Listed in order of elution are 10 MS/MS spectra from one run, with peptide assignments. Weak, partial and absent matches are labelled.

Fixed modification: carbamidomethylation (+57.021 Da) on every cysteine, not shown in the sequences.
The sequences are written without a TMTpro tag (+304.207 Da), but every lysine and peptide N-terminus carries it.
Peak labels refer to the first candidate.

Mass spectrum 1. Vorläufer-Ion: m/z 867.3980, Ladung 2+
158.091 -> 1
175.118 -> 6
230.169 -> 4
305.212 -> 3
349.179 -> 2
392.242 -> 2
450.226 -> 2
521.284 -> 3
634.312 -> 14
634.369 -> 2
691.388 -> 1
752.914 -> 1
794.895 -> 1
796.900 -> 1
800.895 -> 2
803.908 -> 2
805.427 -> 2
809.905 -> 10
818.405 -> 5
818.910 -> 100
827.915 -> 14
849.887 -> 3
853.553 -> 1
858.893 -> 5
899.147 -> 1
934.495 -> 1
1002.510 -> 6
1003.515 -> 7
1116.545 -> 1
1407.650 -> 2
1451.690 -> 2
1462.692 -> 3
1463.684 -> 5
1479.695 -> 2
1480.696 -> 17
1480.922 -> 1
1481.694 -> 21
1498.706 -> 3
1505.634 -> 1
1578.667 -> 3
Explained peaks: y1 at 175.118, y3 at 349.179, y4 at 450.226, y6 at 634.312, b1 at 392.242, b2 at 521.284, b3 at 634.369, b4 at 691.388, b5 at 805.427, y1-NH3 at 158.091, b7-H3PO4 at 1002.510, precursor-H3PO4^2 at 818.405, precursor-NH3^2 at 858.893, tag ion at 305.212, b7-H3PO4 isotope at 1003.515
Candidate sequences:
1) SELGNQS[Phospho]PSTSSR (very strong)
Formula: C60[13C]7H114N19[15N]2O30P

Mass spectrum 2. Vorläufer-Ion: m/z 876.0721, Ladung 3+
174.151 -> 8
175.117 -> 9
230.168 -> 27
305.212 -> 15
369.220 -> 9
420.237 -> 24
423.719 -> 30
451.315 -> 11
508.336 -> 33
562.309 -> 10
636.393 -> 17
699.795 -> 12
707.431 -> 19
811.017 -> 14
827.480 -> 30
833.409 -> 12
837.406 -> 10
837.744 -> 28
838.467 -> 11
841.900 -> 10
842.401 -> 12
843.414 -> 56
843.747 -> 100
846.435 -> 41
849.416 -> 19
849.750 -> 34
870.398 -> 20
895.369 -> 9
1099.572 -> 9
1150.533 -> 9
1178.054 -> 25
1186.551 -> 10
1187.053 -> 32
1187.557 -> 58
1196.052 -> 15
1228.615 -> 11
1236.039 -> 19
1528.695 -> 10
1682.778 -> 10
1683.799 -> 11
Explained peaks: y1 at 451.315, y2 at 508.336, y3 at 636.393, y4 at 707.431, y5 at 838.467, y8 at 1099.572, y9 at 1228.615, y14^2 at 841.900, b1 at 420.237, b11^2 at 699.795, b6-H3PO4 at 846.435, b6-H3PO4^2 at 423.719, precursor-H3PO4^3 at 843.414, precursor-NH3^3 at 870.398, tag ion at 305.212, y14^2 isotope at 842.401, precursor-H3PO4^3 isotope at 843.747
Candidate sequences:
1) DGGRSS[Phospho]PGGQDEGGFMAQGK (moderate)
2) DGGRS[Phospho]SPGGQDEGGFMAQGK (very weak)
The peaks do not settle the modification site.

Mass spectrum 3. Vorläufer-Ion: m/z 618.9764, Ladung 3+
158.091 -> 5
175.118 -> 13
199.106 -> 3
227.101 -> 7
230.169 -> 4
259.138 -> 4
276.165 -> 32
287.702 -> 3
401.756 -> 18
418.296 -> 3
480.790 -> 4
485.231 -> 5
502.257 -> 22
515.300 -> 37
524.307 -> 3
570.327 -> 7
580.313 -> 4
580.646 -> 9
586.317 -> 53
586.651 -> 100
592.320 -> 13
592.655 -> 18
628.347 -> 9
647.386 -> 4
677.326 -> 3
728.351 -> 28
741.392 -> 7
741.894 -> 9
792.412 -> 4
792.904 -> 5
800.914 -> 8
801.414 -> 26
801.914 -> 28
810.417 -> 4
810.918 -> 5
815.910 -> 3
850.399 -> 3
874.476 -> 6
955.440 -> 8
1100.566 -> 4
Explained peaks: y1 at 175.118, y2 at 276.165, y4 at 502.257, y6 at 728.351, b1 at 418.296, b2^2 at 287.702, b4^2 at 401.756, b6^2 at 480.790, y1-NH3 at 158.091, y2-NH3 at 259.138, y4-NH3 at 485.231, y9-H3PO4 at 955.440, b7-H3PO4^2 at 515.300, b9-H3PO4^2 at 628.347, b11-H3PO4^2 at 741.392, precursor-H3PO4^3 at 586.317, internal PE-CO at 199.106, internal PE at 227.101, precursor-H3PO4^3 isotope at 586.651, b11-H3PO4^2 isotope at 741.894
Candidate sequences:
1) LRLDTGS[Phospho]PEPETR (very strong)
Formula: C69[13C]7H129N20[15N]2O29P

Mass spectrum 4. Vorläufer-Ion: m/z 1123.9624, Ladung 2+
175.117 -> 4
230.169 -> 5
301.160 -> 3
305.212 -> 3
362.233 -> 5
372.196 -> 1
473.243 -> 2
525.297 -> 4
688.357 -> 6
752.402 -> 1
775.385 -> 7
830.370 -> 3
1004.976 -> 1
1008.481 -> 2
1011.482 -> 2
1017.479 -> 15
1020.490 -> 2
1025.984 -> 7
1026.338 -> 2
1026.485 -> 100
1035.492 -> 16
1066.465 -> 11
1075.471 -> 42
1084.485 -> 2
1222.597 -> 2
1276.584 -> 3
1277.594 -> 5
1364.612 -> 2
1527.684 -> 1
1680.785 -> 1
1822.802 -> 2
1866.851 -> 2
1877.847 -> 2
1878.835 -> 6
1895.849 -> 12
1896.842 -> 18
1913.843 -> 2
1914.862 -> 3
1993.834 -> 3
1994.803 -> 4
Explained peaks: y1 at 175.117, y10 at 1026.338, b1 at 362.233, b2 at 525.297, b3 at 688.357, b4 at 775.385, b6 at 1035.492, y3-H3PO4 at 301.160, y4-H3PO4 at 372.196, y5-H3PO4 at 473.243, b6-H2O at 1017.479, tag ion at 305.212
Candidate sequences:
1) GYYSPYSVS[Phospho]GSGSTAGS[Phospho]R (very weak)
2) GYYSPYSVSGS[Phospho]GSTAGS[Phospho]R (very weak)
3) GYYSPYSVSGSGS[Phospho]TAGS[Phospho]R (very weak)
4) GYYSPYS[Phospho]VSGSGSTAGS[Phospho]R (very weak)
The peaks do not settle the modification site.

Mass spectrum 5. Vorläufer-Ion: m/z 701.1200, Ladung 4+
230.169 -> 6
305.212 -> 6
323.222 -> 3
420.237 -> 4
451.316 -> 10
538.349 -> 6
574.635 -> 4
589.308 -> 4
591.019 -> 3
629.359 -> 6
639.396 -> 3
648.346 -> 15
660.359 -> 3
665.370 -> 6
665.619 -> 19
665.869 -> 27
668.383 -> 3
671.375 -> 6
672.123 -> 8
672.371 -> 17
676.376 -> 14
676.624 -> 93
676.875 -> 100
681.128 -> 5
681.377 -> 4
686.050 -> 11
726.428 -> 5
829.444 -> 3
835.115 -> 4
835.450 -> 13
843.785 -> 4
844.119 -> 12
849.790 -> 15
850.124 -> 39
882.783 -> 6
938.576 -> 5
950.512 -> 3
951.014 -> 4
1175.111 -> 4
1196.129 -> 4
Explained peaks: y1 at 451.316, y2 at 538.349, y3 at 639.396, y4 at 726.428, y6 at 938.576, y10^3 at 591.019, y11^3 at 629.359, b1 at 420.237, b3 at 648.346, precursor-H3PO4^4 at 676.624, tag ion at 305.212, precursor-H3PO4^4 isotope at 676.875
Candidate sequences:
1) DLDTS[Phospho]DRKEDVLSTSK (moderate)
2) DLDT[Phospho]SDRKEDVLSTSK (very weak)
The peaks do not settle the modification site.

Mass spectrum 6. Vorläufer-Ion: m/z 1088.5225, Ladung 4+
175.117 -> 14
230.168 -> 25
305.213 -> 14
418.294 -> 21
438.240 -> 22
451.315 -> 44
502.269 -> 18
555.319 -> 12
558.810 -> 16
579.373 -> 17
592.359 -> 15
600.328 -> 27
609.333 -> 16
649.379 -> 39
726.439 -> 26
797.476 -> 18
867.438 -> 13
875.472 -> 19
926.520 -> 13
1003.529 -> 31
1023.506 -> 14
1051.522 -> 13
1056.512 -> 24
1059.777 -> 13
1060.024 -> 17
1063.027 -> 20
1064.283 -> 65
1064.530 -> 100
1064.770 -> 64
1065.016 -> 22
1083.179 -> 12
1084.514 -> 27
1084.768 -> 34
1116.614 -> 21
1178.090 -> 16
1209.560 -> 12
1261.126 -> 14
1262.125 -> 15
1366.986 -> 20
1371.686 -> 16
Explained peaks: y1 at 451.315, y2 at 579.373, y3 at 726.439, y4 at 797.476, y5 at 926.520, y9 at 1371.686, y12^2 at 867.438, b1 at 418.294, b3 at 592.359, b4 at 649.379, b6 at 875.472, b7 at 1003.529, b8 at 1116.614, y17-H3PO4^2 at 1063.027, b18-NH3^2 at 1056.512, tag ion at 305.213
Candidate sequences:
1) LSSGPEQITLEASSTEGHPGAPS[Phospho]PQHTDQTEAFQK (moderate)
2) LSSGPEQITLEAS[Phospho]STEGHPGAPSPQHTDQTEAFQK (very weak)
3) LSSGPEQITLEASS[Phospho]TEGHPGAPSPQHTDQTEAFQK (very weak)
The peaks do not settle the modification site.

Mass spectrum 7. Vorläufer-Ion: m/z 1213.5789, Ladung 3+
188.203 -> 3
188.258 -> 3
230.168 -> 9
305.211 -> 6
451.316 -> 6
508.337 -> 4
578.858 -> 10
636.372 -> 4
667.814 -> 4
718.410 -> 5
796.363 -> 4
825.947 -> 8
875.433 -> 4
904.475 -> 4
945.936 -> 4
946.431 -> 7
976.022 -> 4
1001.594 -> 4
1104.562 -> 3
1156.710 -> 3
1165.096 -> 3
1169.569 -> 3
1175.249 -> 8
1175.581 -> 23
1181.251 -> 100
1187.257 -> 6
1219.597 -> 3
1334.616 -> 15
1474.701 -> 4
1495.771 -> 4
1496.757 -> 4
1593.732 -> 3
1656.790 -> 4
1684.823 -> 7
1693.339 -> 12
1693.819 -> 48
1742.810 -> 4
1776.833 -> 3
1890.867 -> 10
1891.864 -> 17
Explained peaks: y1 at 451.316, y2 at 508.337, y5 at 1156.710, y5^2 at 578.858, y6^2 at 636.372, b4 at 718.410, b6 at 904.475, b8 at 1219.597, b9 at 1334.616, b9^2 at 667.814, b11^2 at 796.363, b14 at 1890.867, b14^2 at 945.936, y9-H3PO4^2 at 825.947, tag ion at 305.211, b14^2 isotope at 946.431, b14 isotope at 1891.864
Candidate sequences:
1) GRAEGEWEDQEALDYFS[Phospho]DKESGK (strong)
Formula: C137[13C]21H240N33[15N]6O56P

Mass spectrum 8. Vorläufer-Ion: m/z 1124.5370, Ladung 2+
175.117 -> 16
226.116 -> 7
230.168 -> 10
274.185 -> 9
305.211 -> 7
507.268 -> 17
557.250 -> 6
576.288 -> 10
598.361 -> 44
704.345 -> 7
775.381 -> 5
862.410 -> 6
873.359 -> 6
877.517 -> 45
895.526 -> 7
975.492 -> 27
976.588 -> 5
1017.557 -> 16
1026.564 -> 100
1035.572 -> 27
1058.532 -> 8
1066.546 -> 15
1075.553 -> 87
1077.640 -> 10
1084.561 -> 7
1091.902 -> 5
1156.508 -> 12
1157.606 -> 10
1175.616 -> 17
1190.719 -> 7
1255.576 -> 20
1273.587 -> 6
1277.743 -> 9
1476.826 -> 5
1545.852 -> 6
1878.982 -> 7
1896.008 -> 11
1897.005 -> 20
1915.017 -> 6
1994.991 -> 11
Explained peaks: y1 at 175.117, y2 at 274.185, y5 at 598.361, y8 at 975.492, y10 at 1175.616, b2 at 507.268, b5 at 873.359, b9 at 1273.587, y8-H3PO4 at 877.517, y9-H3PO4 at 976.588, y10-H3PO4 at 1077.640, y10-H2O at 1157.606, y11-H3PO4 at 1190.719, y12-H3PO4 at 1277.743, y14-H3PO4 at 1476.826, b3-H3PO4 at 576.288, b4-H3PO4 at 704.345, b5-H3PO4 at 775.381, b6-H3PO4 at 862.410, b8-H2O at 1156.508, b9-H2O at 1255.576, precursor-H3PO4^2 at 1075.553, internal PQ at 226.116, tag ion at 305.211
Candidate sequences:
1) SDS[Phospho]QASLTVPLS[Phospho]PQVVR (very strong)
Formula: C84[13C]7H157N23[15N]2O36P2

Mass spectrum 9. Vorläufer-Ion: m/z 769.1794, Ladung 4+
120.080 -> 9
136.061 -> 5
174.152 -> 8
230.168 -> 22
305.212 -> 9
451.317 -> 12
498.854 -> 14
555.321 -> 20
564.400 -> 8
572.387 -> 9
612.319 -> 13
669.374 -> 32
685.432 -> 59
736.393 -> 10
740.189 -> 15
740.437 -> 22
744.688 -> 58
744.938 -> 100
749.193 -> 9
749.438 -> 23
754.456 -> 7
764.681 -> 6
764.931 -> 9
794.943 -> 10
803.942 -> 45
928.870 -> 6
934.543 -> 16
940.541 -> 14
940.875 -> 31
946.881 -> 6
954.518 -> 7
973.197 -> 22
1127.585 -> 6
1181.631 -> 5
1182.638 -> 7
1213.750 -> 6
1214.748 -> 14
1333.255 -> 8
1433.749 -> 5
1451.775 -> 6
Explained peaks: y1 at 451.317, y2 at 564.400, y3^2 at 498.854, y4^2 at 572.387, y6^2 at 685.432, b5^2 at 555.321, b7^2 at 669.374, b10-H3PO4^2 at 803.942, precursor-H3PO4^4 at 744.688, precursor-H2O^4 at 764.681, precursor-NH3^4 at 764.931, immonium F at 120.080, tag ion at 305.212, precursor-H3PO4^4 isotope at 744.938
Candidate sequences:
1) EGAKDIDISS[Phospho]PEFKIK (moderate)
2) EGAKDIDIS[Phospho]SPEFKIK (very weak)
The peaks do not settle the modification site.

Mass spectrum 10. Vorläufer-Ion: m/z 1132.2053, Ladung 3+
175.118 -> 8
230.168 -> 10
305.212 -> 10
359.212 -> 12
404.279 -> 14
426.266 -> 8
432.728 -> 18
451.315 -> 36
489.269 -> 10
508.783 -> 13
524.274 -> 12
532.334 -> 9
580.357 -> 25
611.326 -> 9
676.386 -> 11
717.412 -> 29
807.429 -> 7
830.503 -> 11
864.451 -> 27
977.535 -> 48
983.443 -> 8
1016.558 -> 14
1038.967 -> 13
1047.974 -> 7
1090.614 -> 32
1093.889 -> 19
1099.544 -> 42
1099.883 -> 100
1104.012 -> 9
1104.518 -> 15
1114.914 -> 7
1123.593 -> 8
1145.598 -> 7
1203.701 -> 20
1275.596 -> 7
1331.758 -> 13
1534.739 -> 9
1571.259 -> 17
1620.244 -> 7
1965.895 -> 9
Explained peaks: y1 at 451.315, y2 at 580.357, y3 at 717.412, y3^2 at 359.212, y4 at 830.503, y6 at 1016.558, y6^2 at 508.783, y7 at 1145.598, b1 at 404.279, b2 at 532.334, b4 at 676.386, b5 at 807.429, b6 at 864.451, b7 at 977.535, b8 at 1090.614, b9 at 1203.701, b10 at 1331.758, y15-H3PO4 at 1965.895, y15-H3PO4^2 at 983.443, y17-H3PO4^2 at 1104.012, precursor-H3PO4^3 at 1099.544, tag ion at 305.212, precursor-H3PO4^3 isotope at 1099.883, y17-H3PO4^2 isotope at 1104.518
Candidate sequences:
1) VQSGMGLILQGYES[Phospho]GSEEEGEIHEK (weak)
2) VQSGMGLILQGYESGS[Phospho]EEEGEIHEK (weak)
The peaks do not settle the modification site.

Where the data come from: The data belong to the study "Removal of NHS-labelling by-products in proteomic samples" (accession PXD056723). Organisms in this study: Homo sapiens and Bos taurus. Recorded for this sample: strain: Expi293; material: cell line tryptic peptides; treatment: pooled quench conditions; extract: phosphopeptide enriched (Zr IMAC); pooled channels: Tris, hydroxylamine, methylamine quench. Proteins were digested with trypsin. The instrument was Orbitrap Ascend, and the fragmentation method was HCD.